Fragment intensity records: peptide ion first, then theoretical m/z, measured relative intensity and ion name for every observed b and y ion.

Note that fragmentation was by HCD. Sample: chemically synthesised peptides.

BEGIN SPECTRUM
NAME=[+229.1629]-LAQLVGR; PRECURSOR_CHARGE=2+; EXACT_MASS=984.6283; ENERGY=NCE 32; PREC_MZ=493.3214
m/z | intensidad | asignación
175.1190 | 560 | y1+
232.1404 | 100 | y2+
331.2088 | 70 | y3+
343.2543 | 350 | b1+
414.2914 | 210 | b2+
444.2929 | 100 | y4+
542.3500 | 800 | b3+
572.3515 | 150 | y5+
643.3886 | 670 | y6+
655.4340 | 1000 | b4+
754.5024 | 520 | b5+
811.5239 | 320 | b6+
END SPECTRUM

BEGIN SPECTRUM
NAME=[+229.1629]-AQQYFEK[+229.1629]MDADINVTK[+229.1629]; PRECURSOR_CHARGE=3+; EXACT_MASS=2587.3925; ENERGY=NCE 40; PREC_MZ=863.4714
m/z | intensidad | asignación
301.2073 | 570 | b1+
376.2757 | 1000 | y1+
429.2659 | 370 | b2+
477.3234 | 470 | y2+
557.3245 | 420 | b3+
576.3918 | 200 | y3+
677.3820 | 100 | b7++
690.4348 | 310 | y4+
720.3878 | 270 | b4+
742.9022 | 70 | b8++
800.4157 | 330 | b9++
803.5188 | 260 | y5+
867.4562 | 110 | b5+
893.4478 | 440 | b11++
989.5829 | 110 | y7+
996.4988 | 190 | b6+
END SPECTRUM

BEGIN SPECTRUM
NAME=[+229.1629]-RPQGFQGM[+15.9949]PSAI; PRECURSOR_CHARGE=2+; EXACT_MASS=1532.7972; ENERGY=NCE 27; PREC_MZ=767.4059
m/z | intensidad | asignación
132.1019 | 10 | y1+
203.1390 | 50 | y2+
290.1711 | 30 | y3+
386.2713 | 340 | b1+
387.2238 | 750 | y4+
472.2692 | 40 | b6++
483.3241 | 10 | b2+
500.7799 | 50 | b7++
534.2592 | 20 | y5+
574.2976 | 610 | b8++
611.3827 | 50 | b3+
622.8240 | 90 | b9++
666.3400 | 790 | b10++
668.4041 | 10 | b4+
701.8586 | 1000 | b11++
815.4725 | 70 | b5+
943.5311 | 90 | b6+
1000.5526 | 60 | b7+
1147.5880 | 380 | b8+
END SPECTRUM

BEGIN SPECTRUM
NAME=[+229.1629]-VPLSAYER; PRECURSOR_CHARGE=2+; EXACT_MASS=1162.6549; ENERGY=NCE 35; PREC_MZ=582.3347
m/z | intensidad | asignación
175.1190 | 470 | y1+
304.1616 | 20 | y2+
329.2386 | 770 | b1+
418.2191 | 20 | y7++
426.2914 | 20 | b2+
467.2249 | 10 | y3+
538.2620 | 20 | y4+
539.3754 | 40 | b3+
625.2940 | 80 | y5+
626.4075 | 80 | b4+
697.4446 | 180 | b5+
738.3781 | 50 | y6+
835.4308 | 1000 | y7+
860.5079 | 70 | b6+
989.5505 | 60 | b7+
END SPECTRUM

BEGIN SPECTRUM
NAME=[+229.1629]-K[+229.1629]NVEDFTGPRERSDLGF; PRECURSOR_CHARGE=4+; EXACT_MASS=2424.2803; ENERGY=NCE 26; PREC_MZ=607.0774
m/z | intensidad | asignación
166.0863 | 203 | y1+
223.1077 | 156 | y2+
294.2177 | 109 | b1++
351.2392 | 78 | b2++
400.7733 | 78 | b3++
465.2946 | 78 | b4++
522.8081 | 1000 | b5++
534.9717 | 31 | b10+++
567.2885 | 16 | y10++
577.9858 | 31 | b11+++
617.8124 | 31 | y11++
646.8661 | 31 | b7++
675.3769 | 31 | b8++
691.3466 | 359 | y12++
748.8600 | 16 | y13++
813.3813 | 31 | y14++
919.9370 | 31 | y16++
END SPECTRUM

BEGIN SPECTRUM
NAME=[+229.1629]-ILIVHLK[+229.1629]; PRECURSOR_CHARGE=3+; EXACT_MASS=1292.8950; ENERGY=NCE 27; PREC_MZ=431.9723
m/z | intensidad | asignación
313.7130 | 830 | y3++
343.2543 | 50 | b1+
363.2472 | 90 | y4++
376.2757 | 700 | y1+
403.2785 | 660 | b5++
456.3383 | 250 | b2+
459.8205 | 90 | b6++
476.3313 | 20 | y6++
489.3598 | 1000 | y2+
569.4224 | 560 | b3+
626.4187 | 220 | y3+
668.4908 | 690 | b4+
725.4871 | 20 | y4+
805.5497 | 20 | b5+
END SPECTRUM